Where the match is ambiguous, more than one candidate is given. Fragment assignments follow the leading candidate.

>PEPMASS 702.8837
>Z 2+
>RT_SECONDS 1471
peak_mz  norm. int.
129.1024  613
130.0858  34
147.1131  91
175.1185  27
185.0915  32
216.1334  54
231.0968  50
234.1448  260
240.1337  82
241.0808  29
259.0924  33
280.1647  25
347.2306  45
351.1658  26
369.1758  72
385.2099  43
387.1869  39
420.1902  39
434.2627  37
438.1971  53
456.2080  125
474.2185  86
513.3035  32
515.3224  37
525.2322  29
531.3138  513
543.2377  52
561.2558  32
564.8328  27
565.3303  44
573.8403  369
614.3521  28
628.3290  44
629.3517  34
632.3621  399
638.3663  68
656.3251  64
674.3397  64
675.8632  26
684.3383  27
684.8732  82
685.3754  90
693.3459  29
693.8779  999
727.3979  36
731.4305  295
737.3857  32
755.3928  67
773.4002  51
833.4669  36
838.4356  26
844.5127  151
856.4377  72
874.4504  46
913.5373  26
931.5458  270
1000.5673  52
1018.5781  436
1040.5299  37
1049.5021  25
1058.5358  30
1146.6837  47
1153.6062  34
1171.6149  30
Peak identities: 129.1024 y1-H2O, 130.0858 y1-NH3, 147.1131 y1, 185.0915 internal PS, 216.1334 y2-H2O, 231.0968 a2, 234.1448 y2, 241.0808 b2-H2O, 259.0924 b2, 347.2306 y3, 369.1758 b3-H2O, 385.2099 internal VTPS, 387.1869 b3, 434.2627 y4, 456.2080 b4-H2O, 474.2185 b4, 513.3035 y5-H2O, 531.3138 y5, 543.2377 b5-H2O, 561.2558 b5, 564.8328 y11-H2O(2+), 565.3303 y11-NH3(2+), 573.8403 y11(2+), 614.3521 y6-H2O, 629.3517 y12-H2O(2+), 632.3621 y6, 638.3663 y12(2+), 656.3251 b6-H2O, 674.3397 b6, 693.8779 parent-H2O(2+), 731.4305 y7, 755.3928 b7-H2O, 773.4002 b7, 844.5127 y8, 856.4377 b8-H2O, 874.4504 b8, 913.5373 y9-H2O, 931.5458 y9, 1000.5673 y10-H2O, 1018.5781 y10, 1040.5299 b10-H2O, 1058.5358 b10, 1146.6837 y11, 1153.6062 b11-H2O, 1171.6149 b11
Leading candidate: EEKSSLVTPSISK
Reliability: 99%
Mods: none
Chemical formula: C60H105N15O23
Calculated mass: 1403.7508 Da
Precursor mass error: +1.5 ppm
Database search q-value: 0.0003
Observed mass: 1403.753 Da
Termini: one end was not made by the enzyme
Stretches of unproven order: none

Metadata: Experimental condition: run type: standard; material: synthetic tryptic peptide pool. The fragmentation method was HCD, and the measurements were made on Orbitrap Fusion ETD. Material: synthetic peptides.